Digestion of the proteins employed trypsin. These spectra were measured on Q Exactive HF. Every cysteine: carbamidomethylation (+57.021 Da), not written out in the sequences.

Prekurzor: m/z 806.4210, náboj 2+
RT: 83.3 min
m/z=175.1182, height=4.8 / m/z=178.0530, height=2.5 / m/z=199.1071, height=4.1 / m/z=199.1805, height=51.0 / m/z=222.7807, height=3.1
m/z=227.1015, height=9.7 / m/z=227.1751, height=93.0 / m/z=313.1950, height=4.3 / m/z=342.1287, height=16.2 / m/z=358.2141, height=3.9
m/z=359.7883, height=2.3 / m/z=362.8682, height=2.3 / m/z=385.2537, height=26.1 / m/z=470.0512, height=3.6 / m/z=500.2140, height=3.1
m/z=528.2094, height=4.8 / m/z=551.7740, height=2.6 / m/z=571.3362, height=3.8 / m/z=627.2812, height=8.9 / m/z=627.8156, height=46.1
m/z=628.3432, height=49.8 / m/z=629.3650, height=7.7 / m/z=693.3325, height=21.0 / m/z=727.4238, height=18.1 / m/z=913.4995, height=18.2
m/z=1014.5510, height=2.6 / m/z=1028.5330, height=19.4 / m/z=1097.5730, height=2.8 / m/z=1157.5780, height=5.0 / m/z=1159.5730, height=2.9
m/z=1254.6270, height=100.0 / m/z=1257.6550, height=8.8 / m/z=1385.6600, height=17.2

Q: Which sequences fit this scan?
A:
#1 ILMPEDWVGWPLR	99%

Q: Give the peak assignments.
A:
mz,ion
175.1182,y1
199.1071,int(PE-CO)
199.1805,a2
227.1015,int(PE)
227.1751,b2
342.1287,int(PED)
358.2141,b3
385.2537,y3
528.2094,int(PEDW)
571.3362,y4
627.8156,y10 2+
693.3325,y11 2+
727.4238,y6
913.4995,y7
1028.5330,y8
1157.5780,y9
1254.6270,y10
1385.6600,y11

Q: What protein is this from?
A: NAD(P)H-quinone oxidoreductase subunit J (ndhJ, P19125), residues 152 to 164.

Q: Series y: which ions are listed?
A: y1, y3, y4, y6, y7, y8, y9, y10 and y11.